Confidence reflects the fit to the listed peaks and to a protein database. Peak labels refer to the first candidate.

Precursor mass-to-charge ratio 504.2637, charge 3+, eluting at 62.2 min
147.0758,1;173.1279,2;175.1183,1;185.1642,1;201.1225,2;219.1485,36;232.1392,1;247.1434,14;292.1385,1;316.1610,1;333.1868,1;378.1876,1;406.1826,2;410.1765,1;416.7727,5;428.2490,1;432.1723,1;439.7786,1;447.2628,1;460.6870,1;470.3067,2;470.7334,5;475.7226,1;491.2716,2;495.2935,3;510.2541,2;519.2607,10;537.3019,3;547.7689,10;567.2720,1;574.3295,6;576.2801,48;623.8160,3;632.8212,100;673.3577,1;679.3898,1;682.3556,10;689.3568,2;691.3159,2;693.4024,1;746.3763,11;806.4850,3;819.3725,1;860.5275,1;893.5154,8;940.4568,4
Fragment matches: 632.82 [y13^2+]; 576.28 [y12^2+]; 219.15 [a2]; 247.14 [b2]; 746.38 [y8]; 519.26 [y10^2+]; 682.36 [y14^2+]; 547.77 [y11^2+]; 574.33 [y6]; 470.73 [y9^2+]; 940.46 [y9]; 623.82 [y13-H2O^2+]; 689.36 [y7]; 406.18 [internal-GGPH[Carbamidomethyl]]; 510.25 [y10-H2O^2+]; 175.12 [y1]; 333.19 [y3]; 567.27 [y12-H2O^2+]; 292.14 [internal-PH[Carbamidomethyl]]; 316.16 [y3-NH3]; 232.14 [y2]
Candidate: FVIGGPH[Carbamidomethyl]GDAGLTGR [probable]
Mods: carbamidomethylation on H7 | Chemical formula: C66H103N21O20 | Calculated monoisotopic mass: 1509.7688 Da | Explained intensity: 84% | Residues whose order the peaks leave open: A10-L12

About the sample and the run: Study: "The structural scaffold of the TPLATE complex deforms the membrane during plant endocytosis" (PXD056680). Source organism: Arabidopsis thaliana. Digested with trypsin.